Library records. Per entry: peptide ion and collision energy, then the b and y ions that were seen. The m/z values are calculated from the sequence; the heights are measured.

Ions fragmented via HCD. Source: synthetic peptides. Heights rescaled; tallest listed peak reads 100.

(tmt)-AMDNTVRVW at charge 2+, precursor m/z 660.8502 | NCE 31
205.097 10 y1
301.207 20 b1
509.271 80 b7 2+
547.275 70 b3
558.805 30 b8 2+
762.365 40 b5
774.426 100 y6
861.434 20 b6
889.453 10 y7
1020.493 30 y8

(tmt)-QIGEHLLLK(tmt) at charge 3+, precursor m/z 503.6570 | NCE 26
376.276 24 y1
397.722 100 b5 2+
426.797 6 y5 2+
454.264 71 b6 2+
471.313 1 b2
489.360 52 y2
510.806 41 b7 2+
528.334 2 b3
567.348 10 b8 2+
576.371 1 y8 2+
602.444 59 y3
657.377 22 b4
715.528 18 y4
794.436 12 b5

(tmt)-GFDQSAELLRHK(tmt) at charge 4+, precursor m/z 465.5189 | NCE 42
257.171 16 y2 2+
287.192 57 b1
335.222 10 y3 2+
376.276 44 y1
391.764 24 y4 2+
434.260 65 b2
448.306 49 y5 2+
512.827 54 y6 2+
513.335 65 y2
548.345 38 y7 2+
549.287 100 b3
591.861 29 y8 2+
677.346 14 b4
764.378 3 b5

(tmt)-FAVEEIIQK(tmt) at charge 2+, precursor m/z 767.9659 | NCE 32
376.276 89 y1
377.239 94 b1
448.276 100 b2
504.334 95 y2
547.344 80 b3
617.418 80 y3
676.387 57 b4
730.502 47 y4
805.429 68 b5
859.545 36 y5
918.513 54 b6
988.588 48 y6
1031.597 36 b7
1087.656 29 y7
1158.693 38 y8
1159.656 30 b8